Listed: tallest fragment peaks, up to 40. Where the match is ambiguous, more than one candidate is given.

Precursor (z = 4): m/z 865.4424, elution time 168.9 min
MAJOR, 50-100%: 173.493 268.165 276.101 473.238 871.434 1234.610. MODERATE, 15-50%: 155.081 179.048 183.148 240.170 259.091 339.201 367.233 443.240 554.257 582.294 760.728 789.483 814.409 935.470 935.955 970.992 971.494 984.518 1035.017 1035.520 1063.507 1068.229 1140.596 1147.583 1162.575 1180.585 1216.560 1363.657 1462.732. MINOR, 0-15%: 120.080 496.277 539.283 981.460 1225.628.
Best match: EEITTQHLEVPLQAEIMEAADSSFGSSGLLKK [good, 90%]
Modified residues: none
Mass error: +3.4 ppm
Cleavages seen: 8 of 31
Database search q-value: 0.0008
Source protein: Torsin-3A (Tor3a, Q9ER38)
Protein positions: 283-314
Species: Mus musculus
Precursor neutral mass: 3457.740 Da
Assigned peaks:
imm F 120.08
b2 259.09
internal PLQ 339.20
internal PLQAE 539.28
b10-NH3++ 582.29
y8 789.48
y16++ 814.41
y18++ 935.47
y19++ 970.99
y19++ iso1 971.49
y20++ 1035.02
y20++ iso1 1035.52
b9-H2O 1063.51
b10-H2O 1162.58
b10 1180.59
y12 1225.63

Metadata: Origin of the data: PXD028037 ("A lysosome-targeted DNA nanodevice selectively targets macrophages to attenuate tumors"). The material is from Mus musculus. Enzymatic digestion was performed using trypsin. MS instrument: Orbitrap Fusion Lumos | fragmentation: HCD.